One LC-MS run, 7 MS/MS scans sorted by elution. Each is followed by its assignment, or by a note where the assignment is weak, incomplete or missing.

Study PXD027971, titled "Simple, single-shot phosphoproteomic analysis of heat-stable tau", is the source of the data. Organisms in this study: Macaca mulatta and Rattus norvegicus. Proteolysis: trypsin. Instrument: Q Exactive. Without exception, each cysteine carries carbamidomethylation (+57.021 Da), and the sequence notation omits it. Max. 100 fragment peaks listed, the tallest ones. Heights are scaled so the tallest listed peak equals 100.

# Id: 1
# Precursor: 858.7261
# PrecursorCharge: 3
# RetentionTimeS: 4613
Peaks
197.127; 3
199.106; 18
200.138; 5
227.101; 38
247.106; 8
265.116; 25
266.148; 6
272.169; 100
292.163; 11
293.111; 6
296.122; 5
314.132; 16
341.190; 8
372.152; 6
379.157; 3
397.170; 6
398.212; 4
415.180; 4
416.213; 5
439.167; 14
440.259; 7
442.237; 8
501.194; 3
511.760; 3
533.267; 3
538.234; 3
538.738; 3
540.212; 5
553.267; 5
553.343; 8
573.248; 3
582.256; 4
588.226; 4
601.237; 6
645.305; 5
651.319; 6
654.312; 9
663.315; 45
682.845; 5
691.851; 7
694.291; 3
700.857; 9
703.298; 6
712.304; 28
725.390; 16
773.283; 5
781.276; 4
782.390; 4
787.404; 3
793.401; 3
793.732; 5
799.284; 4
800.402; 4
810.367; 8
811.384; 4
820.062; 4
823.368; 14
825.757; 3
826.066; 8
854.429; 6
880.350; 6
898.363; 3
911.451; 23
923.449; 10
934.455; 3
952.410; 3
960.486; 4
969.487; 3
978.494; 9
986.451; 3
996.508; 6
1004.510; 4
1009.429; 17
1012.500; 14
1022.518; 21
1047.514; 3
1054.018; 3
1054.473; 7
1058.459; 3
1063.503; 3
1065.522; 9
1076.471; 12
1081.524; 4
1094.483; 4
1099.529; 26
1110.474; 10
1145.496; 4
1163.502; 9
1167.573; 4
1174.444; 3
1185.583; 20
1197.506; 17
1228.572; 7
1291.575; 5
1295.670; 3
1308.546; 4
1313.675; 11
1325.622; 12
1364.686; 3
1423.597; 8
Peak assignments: b_2 200.138 | y_2 272.169 | y_3-H3PO4 341.190 | b_8-NH3++ 397.170 | b_4 416.213 | y_3 439.167 | y_4-H3PO4 442.237 | b_10++ 511.760 | y_10-H3PO4++ 538.738 | y_4 540.212 | b_5 553.267 | y_11-H3PO4++ 582.256 | b_7-H2O 663.315 | b_13-H2O++ 691.851 | b_13++ 700.857 | y_7-H3PO4 781.276 | b_8 810.367 | prec-H3PO4+++ 826.066 | y_8-H3PO4 880.350 | b_9 923.449 | b_10-H2O 1004.510 | b_10 1022.518 | y_10-H3PO4 1076.471 | y_11-H3PO4 1163.502 | b_11-H2O 1167.573 | y_10 1174.444 | b_11 1185.583 | b_12-H2O 1295.670 | b_12 1313.675
Top candidate: AKTDHGAEIVYKSPVVS(+79.97)GDTS(+79.97)PR (confidence 90%); alternatively AKTDHGAEIVYKS(+79.97)PVVSGDTS(+79.97)PR (confidence 5%)
Mods: phosphorylation on S17 and phosphorylation on S21
Molecular formula: C104H170N30O42P2
Calculated mass: 2573.1564 Da
Precursor mass error: +0.0 ppm

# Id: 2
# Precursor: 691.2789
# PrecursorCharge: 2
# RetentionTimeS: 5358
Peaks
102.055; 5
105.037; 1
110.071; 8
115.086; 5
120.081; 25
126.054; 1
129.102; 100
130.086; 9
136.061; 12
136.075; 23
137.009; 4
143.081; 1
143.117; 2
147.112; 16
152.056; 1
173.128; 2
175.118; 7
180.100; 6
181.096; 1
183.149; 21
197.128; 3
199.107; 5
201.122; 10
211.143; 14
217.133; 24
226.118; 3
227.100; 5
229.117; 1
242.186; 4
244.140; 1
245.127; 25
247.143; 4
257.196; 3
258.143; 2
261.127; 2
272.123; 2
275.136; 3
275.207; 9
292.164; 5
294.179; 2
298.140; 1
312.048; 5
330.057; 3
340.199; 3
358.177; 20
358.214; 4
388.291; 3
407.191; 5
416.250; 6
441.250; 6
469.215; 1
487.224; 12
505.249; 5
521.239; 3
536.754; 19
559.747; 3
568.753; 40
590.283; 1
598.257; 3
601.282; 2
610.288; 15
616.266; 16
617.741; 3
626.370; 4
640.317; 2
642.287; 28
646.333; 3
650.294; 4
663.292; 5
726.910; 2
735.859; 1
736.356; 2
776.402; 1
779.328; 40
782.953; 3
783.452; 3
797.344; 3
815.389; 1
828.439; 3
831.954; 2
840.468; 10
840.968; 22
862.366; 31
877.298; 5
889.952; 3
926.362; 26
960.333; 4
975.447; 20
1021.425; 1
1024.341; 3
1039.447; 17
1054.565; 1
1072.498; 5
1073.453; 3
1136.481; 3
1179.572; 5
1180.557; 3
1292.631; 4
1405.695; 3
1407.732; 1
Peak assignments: Imm-E 102.055 | Imm-F 120.081 | Imm-Y 136.075 | y_1 175.118 | a_2 217.133 | y_2-H3PO4 244.140 | b_2 245.127 | b_3-H2O 340.199 | y_3-H3PO4 358.177 | b_3 358.214 | b_4-CH4SO 441.250 | y_4-H3PO4 487.224 | b_4 505.249 | internal PLM(+15.99)Y 521.239 | y_9-H3PO4++ 568.753 | y_5-H3PO4 616.266 | y_9++ 617.741 | prec-H3PO4++ 642.287 | b_5-H2O 650.294 | b_6-H2O 779.328 | b_6 797.344 | y_6 877.298 | y_7-H3PO4 926.362 | y_7 1024.341 | y_8-H3PO4 1039.447
Top candidate: FPLM(+15.99)YEENS(+79.97)R (confidence 99%)
Mods: oxidation on M4 and phosphorylation on S9
Molecular formula: C57H85N14O22PS
Calculated mass: 1380.5421 Da
Precursor mass error: +0.8 ppm

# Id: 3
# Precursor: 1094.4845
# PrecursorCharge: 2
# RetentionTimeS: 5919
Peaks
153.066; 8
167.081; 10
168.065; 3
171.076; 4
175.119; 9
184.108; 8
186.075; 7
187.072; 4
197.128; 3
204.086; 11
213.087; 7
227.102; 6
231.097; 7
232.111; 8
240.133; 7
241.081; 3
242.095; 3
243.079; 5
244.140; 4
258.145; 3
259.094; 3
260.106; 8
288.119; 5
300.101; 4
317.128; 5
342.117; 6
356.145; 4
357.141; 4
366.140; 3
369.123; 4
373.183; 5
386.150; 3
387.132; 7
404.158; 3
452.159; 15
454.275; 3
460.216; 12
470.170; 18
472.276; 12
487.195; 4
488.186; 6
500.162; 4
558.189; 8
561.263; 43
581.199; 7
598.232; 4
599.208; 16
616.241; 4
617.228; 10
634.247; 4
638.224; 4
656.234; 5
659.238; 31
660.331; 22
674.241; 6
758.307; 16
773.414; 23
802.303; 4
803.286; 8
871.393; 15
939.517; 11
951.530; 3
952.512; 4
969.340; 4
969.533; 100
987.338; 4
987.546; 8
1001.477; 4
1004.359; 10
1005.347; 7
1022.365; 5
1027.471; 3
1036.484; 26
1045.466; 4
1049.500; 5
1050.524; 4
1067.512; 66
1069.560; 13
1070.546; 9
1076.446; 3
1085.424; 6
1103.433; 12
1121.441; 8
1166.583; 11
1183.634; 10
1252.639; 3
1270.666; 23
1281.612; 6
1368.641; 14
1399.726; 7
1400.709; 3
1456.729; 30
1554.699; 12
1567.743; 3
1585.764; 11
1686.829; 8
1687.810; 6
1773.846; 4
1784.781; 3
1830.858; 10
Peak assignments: y_1 175.119 | internal EG 187.072 | internal VP 197.128 | internal TE-H2O 213.087 | internal TE 231.097 | a_2 232.111 | b_2-H2O 242.095 | b_2-NH3 243.079 | y_2-H3PO4 244.140 | b_2 260.106 | internal TEG 288.119 | b_3-NH3 300.101 | b_3 317.128 | y_2 342.117 | y_3-H3PO4 373.183 | b_4-H2O 386.150 | b_4-NH3 387.132 | b_4 404.158 | y_4-H3PO4 460.216 | b_5-H2O 487.195 | b_5-NH3 488.186 | y_4 558.189 | y_5-H3PO4 561.263 | b_6-H2O 616.241 | b_6-NH3 617.228 | b_6 634.247 | y_5 659.238 | y_6-H3PO4 660.331 | b_7-NH3 674.241 | y_6 758.307 | y_7-H3PO4 773.414 | b_8-H2O 802.303 | b_8-NH3 803.286 | y_7 871.393 | y_9-H3PO4 969.533 | b_10-H2O 1004.359 | b_10-NH3 1005.347 | b_10 1022.365 | y_9-H2O 1049.500 | y_9 1067.512 | b_11-H2O 1103.433 | b_11 1121.441 | y_10 1166.583 | y_11-H3PO4 1183.634 | y_12-H3PO4 1270.666 | y_11 1281.612 | y_12 1368.641 | y_14-H3PO4 1456.729 | y_14 1554.699 | y_15-H3PO4 1585.764 | y_16-H3PO4 1686.829 | y_17-H3PO4 1773.846 | y_16 1784.781 | y_18-H3PO4 1830.858
Top candidate: QMGSTEGESDVPVLVTSES(+79.97)R (confidence 90%)
Mods: phosphorylation on S19
Molecular formula: C85H143N24O39PS
Calculated mass: 2186.9403 Da
Precursor mass error: +6.5 ppm

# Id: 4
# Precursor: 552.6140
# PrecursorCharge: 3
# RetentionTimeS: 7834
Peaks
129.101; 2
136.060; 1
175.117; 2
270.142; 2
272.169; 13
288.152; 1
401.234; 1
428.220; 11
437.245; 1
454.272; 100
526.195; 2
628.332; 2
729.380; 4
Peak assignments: y_1 175.117 | b_3-H2O 270.142 | b_3 288.152 | b_4 401.234 | y_4-H3PO4 428.220 | y_4 526.195 | y_6-H3PO4 628.332 | y_7-H3PO4 729.380
Top candidate: SSLLLDTVTSIPS(+79.97)SR (confidence 45%); alternatively SSLLLDTVTSIPSS(+79.97)R (confidence 40%)

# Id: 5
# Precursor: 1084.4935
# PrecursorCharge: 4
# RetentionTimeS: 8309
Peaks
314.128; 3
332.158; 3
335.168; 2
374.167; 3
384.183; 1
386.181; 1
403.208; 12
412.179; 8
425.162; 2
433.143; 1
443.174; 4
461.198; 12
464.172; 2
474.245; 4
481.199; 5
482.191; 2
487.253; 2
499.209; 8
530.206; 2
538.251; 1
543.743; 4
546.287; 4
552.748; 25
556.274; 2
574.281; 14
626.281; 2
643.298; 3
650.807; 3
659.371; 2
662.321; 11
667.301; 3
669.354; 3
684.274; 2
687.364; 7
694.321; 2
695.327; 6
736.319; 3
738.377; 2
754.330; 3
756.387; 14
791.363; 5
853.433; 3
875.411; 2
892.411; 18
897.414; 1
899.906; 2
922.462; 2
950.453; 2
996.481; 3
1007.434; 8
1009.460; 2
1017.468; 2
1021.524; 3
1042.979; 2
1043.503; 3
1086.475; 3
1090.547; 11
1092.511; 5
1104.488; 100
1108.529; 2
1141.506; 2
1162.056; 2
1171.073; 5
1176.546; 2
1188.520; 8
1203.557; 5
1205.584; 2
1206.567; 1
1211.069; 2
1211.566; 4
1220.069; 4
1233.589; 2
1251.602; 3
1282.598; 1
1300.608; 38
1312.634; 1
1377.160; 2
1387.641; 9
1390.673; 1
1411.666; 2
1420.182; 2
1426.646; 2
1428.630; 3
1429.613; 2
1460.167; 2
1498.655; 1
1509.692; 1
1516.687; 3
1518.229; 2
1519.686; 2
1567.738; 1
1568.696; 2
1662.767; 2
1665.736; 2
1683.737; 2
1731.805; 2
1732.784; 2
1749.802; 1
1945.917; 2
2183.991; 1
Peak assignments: b_3 332.158 | internal PFE 374.167 | y_3-NH3 386.181 | y_3 403.208 | internal PGQE 412.179 | internal S(+79.97)PPA 433.143 | internal PDTE 443.174 | b_4 461.198 | y_4 474.245 | internal PFEI 487.253 | internal PGQES 499.209 | internal PDTES 530.206 | y_10-H2O++ 543.743 | a_5 546.287 | y_10++ 552.748 | b_5-H2O 556.274 | b_5 574.281 | y_12++ 650.807 | a_6 659.371 | y_6 662.321 | b_6-H2O 669.354 | b_6 687.364 | y_13++ 694.321 | b_7-H3PO4 756.387 | y_7 791.363 | b_8-H3PO4 853.433 | y_8 892.411 | y_17++ 899.906 | y_9 1007.434 | b_10-H3PO4 1021.524 | b_19-H3PO4++ 1042.979 | y_10-H2O 1086.475 | b_20-H3PO4++ 1092.511 | y_10 1104.488 | b_11-H3PO4 1188.520 | y_11 1203.557 | b_23-H3PO4++ 1220.069 | y_12-H2O 1282.598 | y_12 1300.608 | y_13 1387.641 | y_14 1516.687 | y_16-H2O 1683.737 | b_20-H3PO4 2183.991
Top candidate: SPFEIIS(+79.97)PPAS(+79.97)PPEMTGQRVPSAPGQESPVPDTESTAPMR (confidence 85%); alternatively SPFEIIS(+79.97)PPASPPEMT(+79.97)GQRVPSAPGQESPVPDTESTAPMR (confidence 5%)
Mods: phosphorylation on S7 and phosphorylation on S11
Molecular formula: C180H286N48O68P2S2
Calculated mass: 4333.9314 Da
Precursor mass error: +3.1 ppm

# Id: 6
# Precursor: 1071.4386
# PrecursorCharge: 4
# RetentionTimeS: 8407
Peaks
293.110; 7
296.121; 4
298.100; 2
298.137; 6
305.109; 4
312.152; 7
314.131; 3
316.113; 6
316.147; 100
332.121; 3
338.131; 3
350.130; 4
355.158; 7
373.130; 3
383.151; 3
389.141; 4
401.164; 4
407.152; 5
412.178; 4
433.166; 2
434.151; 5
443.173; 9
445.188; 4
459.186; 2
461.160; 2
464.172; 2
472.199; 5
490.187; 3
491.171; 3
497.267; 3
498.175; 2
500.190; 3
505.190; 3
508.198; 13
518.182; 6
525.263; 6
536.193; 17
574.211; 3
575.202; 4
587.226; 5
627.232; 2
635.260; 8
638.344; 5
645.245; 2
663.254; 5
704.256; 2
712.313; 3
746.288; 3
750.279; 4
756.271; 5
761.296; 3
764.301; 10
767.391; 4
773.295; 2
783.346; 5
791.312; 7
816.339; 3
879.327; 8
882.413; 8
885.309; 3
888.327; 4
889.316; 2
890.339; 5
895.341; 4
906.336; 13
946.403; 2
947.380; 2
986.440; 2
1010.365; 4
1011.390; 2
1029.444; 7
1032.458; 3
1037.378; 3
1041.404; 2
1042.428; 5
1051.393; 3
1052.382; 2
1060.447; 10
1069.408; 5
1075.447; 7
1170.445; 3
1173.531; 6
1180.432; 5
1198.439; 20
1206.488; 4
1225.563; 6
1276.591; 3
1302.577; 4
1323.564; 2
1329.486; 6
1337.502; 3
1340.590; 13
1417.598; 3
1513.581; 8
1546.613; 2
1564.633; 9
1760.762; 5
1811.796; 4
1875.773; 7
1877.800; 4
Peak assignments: internal PSE-H2O 296.121 | b_3-H2O 298.100 | y_3-H2O 298.137 | internal PVD 312.152 | internal PSE 314.131 | b_3 316.113 | y_3 316.147 | internal EGY-H2O 332.121 | internal EGY 350.130 | internal PQE 355.158 | b_4 373.130 | internal PSSE 401.164 | internal YQD 407.152 | internal PQEG 412.178 | internal PSEE 443.173 | y_4 445.188 | internal DM(+15.99)PV 459.186 | internal GYQD 464.172 | internal PSSEA 472.199 | internal PSEEG 500.190 | internal LEDM(+15.99) 505.190 | a_5 508.198 | b_5-H2O 518.182 | internal PQEGI 525.263 | b_5 536.193 | internal PSSEAY 635.260 | internal PQEGIL 638.344 | internal PSEEGY 663.254 | b_7 761.296 | b_8 890.339 | a_10 1032.458 | b_10-H2O 1042.428 | b_10 1060.447 | b_11 1173.531 | b_12 1302.577 | b_13 1417.598 | y_13 1513.581 | b_14-H2O 1546.613 | b_14 1564.633 | b_16 1760.762 | b_17 1875.773
Top candidate: GEEGYPQEGILEDM(+15.99)PVDPSSEAYEMPSEEGYQDYEPEA (confidence 90%)
Mods: oxidation on M14
Molecular formula: C183H260N40O75S2
Calculated mass: 4281.7202 Da
Precursor mass error: +1.2 ppm
Protein match: Alpha-synuclein (Snca, P37377)
Protein positions: 103-140

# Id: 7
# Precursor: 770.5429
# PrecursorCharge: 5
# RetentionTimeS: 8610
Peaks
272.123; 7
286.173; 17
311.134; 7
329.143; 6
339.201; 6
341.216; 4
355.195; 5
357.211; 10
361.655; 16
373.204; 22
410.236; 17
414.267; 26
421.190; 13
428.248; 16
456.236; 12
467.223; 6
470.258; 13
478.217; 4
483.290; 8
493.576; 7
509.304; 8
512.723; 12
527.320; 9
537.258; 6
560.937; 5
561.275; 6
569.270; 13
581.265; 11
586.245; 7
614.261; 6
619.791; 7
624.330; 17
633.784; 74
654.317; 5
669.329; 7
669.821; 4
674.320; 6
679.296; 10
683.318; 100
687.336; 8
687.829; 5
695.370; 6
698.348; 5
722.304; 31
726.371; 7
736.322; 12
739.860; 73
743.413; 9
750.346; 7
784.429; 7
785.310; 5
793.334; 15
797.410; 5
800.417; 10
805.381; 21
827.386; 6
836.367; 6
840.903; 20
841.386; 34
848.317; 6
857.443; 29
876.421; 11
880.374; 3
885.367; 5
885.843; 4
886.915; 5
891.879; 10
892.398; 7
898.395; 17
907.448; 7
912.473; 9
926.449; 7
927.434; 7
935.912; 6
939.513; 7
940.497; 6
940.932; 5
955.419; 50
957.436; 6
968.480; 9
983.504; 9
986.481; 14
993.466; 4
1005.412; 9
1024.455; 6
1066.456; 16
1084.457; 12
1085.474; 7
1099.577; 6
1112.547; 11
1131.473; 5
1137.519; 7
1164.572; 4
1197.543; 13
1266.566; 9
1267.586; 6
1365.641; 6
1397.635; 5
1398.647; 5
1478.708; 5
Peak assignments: internal AAE 272.123 | internal EAQ-H2O 311.134 | internal EAQ 329.143 | y_3-H2O 355.195 | y_6++ 361.655 | y_3 373.204 | y_4-H3PO4 456.236 | b_12+++ 493.576 | b_8++ 512.723 | b_13+++ 537.258 | b_14+++ 560.937 | b_14+++ isotope 561.275 | b_9++ 569.270 | y_6-H3PO4 624.330 | b_10++ 633.784 | b_11-H2O++ 674.320 | b_11++ 683.318 | y_7-H3PO4 695.370 | y_6 722.304 | y_14-H3PO4++ 736.322 | b_12++ 739.860 | y_14++ 785.310 | y_7 793.334 | b_13++ 805.381 | y_16-H3PO4++ 836.367 | b_14++ 840.903 | b_15++ 876.421 | y_9-H3PO4 907.448 | y_18-H3PO4++ 935.912 | b_16++ 940.932 | y_9 1005.412 | b_8 1024.455 | y_11-H3PO4 1131.473 | b_9 1137.519 | b_10 1266.566 | b_11 1365.641 | b_12 1478.708
Top candidate: RPYPHDEELEVLMAAEAQAEPKDGS(+79.97)PDAPAT(+79.97)PEK (confidence 99%)
Mods: phosphorylation on S25 and phosphorylation on T31
Molecular formula: C159H248N42O63P2S
Calculated mass: 3847.6689 Da
Precursor mass error: +2.4 ppm
Protein match: Microtubule-associated protein 2 (Map2, P15146)
Protein positions: 1329-1362